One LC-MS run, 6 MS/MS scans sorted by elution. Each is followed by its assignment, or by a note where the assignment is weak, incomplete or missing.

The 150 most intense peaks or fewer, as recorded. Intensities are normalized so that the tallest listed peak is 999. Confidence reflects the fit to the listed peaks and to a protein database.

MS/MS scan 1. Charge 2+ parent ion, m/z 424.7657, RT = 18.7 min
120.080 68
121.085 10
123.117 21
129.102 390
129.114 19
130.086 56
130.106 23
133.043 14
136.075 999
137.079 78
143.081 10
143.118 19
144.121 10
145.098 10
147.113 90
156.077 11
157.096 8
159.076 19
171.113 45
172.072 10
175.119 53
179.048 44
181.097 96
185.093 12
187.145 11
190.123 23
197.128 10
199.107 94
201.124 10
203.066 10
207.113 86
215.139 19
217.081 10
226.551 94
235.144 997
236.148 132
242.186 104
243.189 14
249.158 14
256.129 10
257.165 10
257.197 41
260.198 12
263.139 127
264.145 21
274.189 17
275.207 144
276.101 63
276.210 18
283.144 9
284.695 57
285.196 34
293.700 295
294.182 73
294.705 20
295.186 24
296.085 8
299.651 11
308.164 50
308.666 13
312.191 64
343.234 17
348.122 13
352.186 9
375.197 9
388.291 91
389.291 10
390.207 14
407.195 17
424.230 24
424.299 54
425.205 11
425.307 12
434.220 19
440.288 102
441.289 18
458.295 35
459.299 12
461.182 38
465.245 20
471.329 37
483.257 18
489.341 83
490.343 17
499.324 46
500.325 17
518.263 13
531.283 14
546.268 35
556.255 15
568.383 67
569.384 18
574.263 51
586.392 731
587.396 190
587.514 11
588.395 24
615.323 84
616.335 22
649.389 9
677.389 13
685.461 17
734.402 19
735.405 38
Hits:
* YVPTIKK (95%)
Precursor mass error: +0.1 ppm; Protein: Thiamine ABC transporter substrate-binding protein (CBS1_09250, A0ABX5QUD6)
Peak labels:
- y1+ +K, 147.113
- y2+ +K, 275.207
- y3+ +I, 388.291
- y4+ +T, 489.341
- y5+ +P, 586.392
- y5++, 293.700
- y6+ +V, 685.461
- y6++, 343.234
- b2+ +YV, 263.139
- y1-H2O+, 129.102
- y1-NH3+, 130.086
- y2-H2O+, 257.197
- y4-H2O+, 471.329
- y5-H2O+, 568.383
- y5-H2O++, 284.695
- a2+, 235.144
- int. PT-CO, 171.113
- int. PT-H2O, 181.097
- int. TI-CO, 187.145
- int. VP, 197.128
- int. PT, 199.107
- int. TI, 215.139
- int. IK, 242.186
- int. PTI-H2O, 294.182
- int. PTI, 312.191
- int. PTIK, 440.288
- immonium Y, 136.075
- y1-H2O+ 13C, 130.106
- immonium Y 13C, 137.079
- a2+ 13C, 236.148
- int. IK 13C, 243.189
- b2+ 13C, 264.145
- y2+ 13C, 276.210
- y5-H2O++ 13C, 285.196
- int. PTI-H2O 13C, 295.186
- y3+ 13C, 389.291
- int. PTIK 13C, 441.289
- y4+ 13C, 490.343
- y5-H2O+ 13C, 569.384
- y5+ 13C, 587.396
- y5+ 13C2, 588.395

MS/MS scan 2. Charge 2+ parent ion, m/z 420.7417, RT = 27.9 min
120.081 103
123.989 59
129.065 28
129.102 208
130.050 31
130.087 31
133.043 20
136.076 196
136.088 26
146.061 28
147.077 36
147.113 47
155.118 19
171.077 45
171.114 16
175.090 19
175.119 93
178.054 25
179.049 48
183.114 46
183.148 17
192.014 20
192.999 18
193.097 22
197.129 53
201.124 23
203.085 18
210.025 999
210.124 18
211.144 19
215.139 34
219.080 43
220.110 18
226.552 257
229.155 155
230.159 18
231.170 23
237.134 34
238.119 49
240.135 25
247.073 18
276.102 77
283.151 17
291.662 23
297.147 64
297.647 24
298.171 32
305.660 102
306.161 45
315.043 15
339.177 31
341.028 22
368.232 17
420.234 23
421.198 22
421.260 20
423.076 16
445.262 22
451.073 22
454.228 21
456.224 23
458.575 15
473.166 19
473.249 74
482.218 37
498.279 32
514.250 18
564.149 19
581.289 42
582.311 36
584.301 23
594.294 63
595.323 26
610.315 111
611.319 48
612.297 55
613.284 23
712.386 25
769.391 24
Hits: unknown

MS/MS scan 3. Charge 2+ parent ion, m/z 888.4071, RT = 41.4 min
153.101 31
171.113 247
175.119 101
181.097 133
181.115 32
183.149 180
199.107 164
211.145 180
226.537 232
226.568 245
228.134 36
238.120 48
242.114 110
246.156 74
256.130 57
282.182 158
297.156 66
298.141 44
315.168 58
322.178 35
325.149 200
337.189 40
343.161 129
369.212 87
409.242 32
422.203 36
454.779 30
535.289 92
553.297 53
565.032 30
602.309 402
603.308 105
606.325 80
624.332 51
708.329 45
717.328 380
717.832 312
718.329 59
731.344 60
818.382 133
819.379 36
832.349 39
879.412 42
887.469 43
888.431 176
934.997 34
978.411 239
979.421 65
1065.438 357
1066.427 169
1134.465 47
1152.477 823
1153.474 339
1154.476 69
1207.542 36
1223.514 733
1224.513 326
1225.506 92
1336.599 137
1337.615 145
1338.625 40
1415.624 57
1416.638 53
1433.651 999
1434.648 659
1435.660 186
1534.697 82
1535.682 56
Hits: none found

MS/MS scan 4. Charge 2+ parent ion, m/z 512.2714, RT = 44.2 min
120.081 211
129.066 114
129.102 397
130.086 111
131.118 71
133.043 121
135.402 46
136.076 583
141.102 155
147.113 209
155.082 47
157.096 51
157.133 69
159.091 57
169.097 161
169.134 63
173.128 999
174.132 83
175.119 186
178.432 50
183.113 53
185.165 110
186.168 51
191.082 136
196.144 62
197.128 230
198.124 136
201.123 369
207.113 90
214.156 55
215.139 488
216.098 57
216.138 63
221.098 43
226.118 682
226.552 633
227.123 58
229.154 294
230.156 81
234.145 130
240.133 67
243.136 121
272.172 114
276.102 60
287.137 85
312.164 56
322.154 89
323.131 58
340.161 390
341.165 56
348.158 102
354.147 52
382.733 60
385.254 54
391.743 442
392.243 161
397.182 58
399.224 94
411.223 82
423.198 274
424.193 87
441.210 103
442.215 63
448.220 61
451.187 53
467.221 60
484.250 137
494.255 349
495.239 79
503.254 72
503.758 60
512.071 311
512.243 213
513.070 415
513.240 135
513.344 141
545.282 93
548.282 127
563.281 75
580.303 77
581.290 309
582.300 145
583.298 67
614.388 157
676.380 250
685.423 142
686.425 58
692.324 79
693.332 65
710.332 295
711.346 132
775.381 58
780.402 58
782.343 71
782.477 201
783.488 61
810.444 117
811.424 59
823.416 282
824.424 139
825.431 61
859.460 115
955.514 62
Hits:
* SLIESPYSK (95%)
Precursor mass error: -0.2 ppm; Protein: ATP-binding protein (CBS1_08685, A0ABX5QTC7)
Peak labels:
- y1+ +K, 147.113
- y2+ +S, 234.145
- y4+ +PY, 494.255
- y5+ +S, 581.290
- y6+ +E, 710.332
- y7+ +I, 823.416
- b2+ +SL, 201.123
- y1-H2O+, 129.102
- y1-NH3+, 130.086
- y2-H2O+, 216.138
- y5-H2O+, 563.281
- y6-H2O+, 692.324
- b2-H2O+, 183.113
- a2+, 173.128
- immonium Y, 136.076
- a2+ 13C, 174.132
- y6-H2O+ 13C, 693.332
- y7+ 13C, 824.424
- y7+ 13C2, 825.431

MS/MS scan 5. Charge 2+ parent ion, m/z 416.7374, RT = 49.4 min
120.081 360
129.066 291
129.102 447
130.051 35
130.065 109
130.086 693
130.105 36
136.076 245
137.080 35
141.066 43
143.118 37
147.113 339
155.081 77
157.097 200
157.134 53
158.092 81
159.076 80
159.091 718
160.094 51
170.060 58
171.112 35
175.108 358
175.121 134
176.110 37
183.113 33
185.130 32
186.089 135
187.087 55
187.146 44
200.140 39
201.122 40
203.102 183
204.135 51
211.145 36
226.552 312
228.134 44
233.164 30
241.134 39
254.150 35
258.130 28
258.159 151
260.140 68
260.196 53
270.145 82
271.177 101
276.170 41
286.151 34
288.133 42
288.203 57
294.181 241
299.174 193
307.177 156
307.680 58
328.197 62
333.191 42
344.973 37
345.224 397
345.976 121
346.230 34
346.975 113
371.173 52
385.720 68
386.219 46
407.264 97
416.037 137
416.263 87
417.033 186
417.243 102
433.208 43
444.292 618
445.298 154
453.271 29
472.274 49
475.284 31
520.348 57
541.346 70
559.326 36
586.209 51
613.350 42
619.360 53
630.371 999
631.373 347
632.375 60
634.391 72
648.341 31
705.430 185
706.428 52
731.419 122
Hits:
* TTWVGLR (98%)
Precursor mass error: -0.0 ppm; Protein: Sugar ABC transporter permease (CBS1_02560, A0ABX5QUQ7)
Peak labels:
- y1+ +R, 175.121
- y2+ +L, 288.203
- y3+ +G, 345.224
- y4+ +V, 444.292
- y5+ +W, 630.371
- y6+ +T, 731.419
- b2+ +TT, 203.102
- y1-NH3+, 158.092
- y2-NH3+, 271.177
- y3-NH3+, 328.197
- y5-NH3+, 613.350
- y5-NH3++, 307.177
- b3-H2O+, 371.173
- a2+, 175.108
- immonium W, 159.091
- immonium W 13C, 160.094
- a2+ 13C, 176.110
- y5-NH3++ 13C, 307.680
- y3+ 13C, 346.230
- y4+ 13C, 445.298
- y5+ 13C, 631.373
- y5+ 13C2, 632.375

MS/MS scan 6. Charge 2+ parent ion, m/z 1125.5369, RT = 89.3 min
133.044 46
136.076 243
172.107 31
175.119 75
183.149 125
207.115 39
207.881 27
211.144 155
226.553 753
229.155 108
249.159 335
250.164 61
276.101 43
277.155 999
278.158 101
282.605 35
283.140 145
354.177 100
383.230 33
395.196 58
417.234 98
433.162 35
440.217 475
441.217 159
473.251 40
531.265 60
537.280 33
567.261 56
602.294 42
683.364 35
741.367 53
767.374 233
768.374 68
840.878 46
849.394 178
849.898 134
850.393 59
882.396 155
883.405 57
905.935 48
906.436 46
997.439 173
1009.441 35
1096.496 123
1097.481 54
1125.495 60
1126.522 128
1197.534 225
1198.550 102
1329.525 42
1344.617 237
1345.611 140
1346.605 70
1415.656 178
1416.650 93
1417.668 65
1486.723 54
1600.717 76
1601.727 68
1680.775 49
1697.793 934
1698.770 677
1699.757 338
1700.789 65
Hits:
* IYYIPGQAFTVDDSISSSMR (99%)
Precursor mass error: -3.6 ppm; Protein: PLP-dependent aminotransferase family protein (CBS1_01045, A0ABX5QUP2)
Peak labels:
- y1+ +R, 175.119
- y5+, 567.261
- y7+ +SI, 767.374
- y8+ +D, 882.396
- y9+ +D, 997.439
- y10+ +V, 1096.496
- y11+ +T, 1197.534
- y12+ +F, 1344.617
- y13+ +A, 1415.656
- y15+ +GQ, 1600.717
- y16+ +P, 1697.793
- y16++, 849.394
- y17++ +I, 905.935
- b2+ +IY, 277.155
- b3+ +Y, 440.217
- y16-NH3+, 1680.775
- y16-NH3++, 840.878
- a2+, 249.159
- int. IP-CO, 183.149
- int. IP, 211.144
- int. PGQ, 283.140
- int. PGQA, 354.177
- int. PGQAFT, 602.294
- immonium Y, 136.076
- a2+ 13C, 250.164
- b2+ 13C, 278.158
- b3+ 13C, 441.217
- y7+ 13C, 768.374
- y16++ 13C, 849.898
- y16++ 13C2, 850.393
- y8+ 13C, 883.405
- y17++ 13C, 906.436
- y12+ 13C, 1345.611
- y12+ 13C2, 1346.605
- y13+ 13C, 1416.650
- y15+ 13C, 1601.727

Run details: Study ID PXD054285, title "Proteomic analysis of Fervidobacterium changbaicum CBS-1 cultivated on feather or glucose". Species sampled: Fervidobacterium changbaicum. Conditions of this sample: strain: CBS-1; genome: CP026721. Proteolytic enzyme: trypsin. The data come from Orbitrap Exploris 480.